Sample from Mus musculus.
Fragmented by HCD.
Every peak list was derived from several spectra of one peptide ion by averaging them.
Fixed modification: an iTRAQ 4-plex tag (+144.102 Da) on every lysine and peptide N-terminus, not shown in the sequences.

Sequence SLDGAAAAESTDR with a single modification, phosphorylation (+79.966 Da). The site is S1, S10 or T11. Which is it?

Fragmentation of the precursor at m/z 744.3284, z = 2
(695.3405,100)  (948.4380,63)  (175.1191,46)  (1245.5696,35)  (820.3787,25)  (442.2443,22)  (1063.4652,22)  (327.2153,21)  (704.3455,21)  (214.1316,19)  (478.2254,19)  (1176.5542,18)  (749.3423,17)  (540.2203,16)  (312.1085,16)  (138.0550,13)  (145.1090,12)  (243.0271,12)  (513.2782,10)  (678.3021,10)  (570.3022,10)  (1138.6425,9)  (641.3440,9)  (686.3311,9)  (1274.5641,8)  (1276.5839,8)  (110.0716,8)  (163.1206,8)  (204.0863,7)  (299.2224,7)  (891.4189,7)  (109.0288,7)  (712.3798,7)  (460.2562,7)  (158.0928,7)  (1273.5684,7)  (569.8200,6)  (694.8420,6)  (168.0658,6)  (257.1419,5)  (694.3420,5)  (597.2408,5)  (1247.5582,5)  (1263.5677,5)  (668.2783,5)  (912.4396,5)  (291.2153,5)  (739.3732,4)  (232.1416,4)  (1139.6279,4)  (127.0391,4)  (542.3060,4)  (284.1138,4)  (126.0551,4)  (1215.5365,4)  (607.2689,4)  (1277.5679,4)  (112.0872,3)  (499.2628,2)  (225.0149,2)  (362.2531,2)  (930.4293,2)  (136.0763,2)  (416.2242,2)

The peptide is S[+79.9663]LDGAAAAESTDR, with the modification on S1. The ion evidence from y8 at 820.3787, y10 at 948.4380 and y11 at 1063.4652 matches a modified S1 and not a modification on S10. What is seen for y8 at 820.3787, y10 at 948.4380 and y11 at 1063.4652 fits S1 and does not fit T11.

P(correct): 99%
Fragment annotation:
112.0872: imm(R-NH3)
145.1090: whole tag
158.0928: y1-NH3
175.1191: y1
284.1138: a1
312.1085: b1
327.2153: b2-H3PO4
442.2443: b3-H3PO4
478.2254: y4
499.2628: b4-H3PO4
540.2203: b3
570.3022: b5-H3PO4
597.2408: b4
607.2689: y5
641.3440: b6-H3PO4
668.2783: b5
678.3021: y6
695.3405: prec-H3PO4++
712.3798: b7-H3PO4
749.3423: y7
820.3787: y8
891.4189: y9
930.4293: y10-H2O
948.4380: y10
1063.4652: y11
1176.5542: y12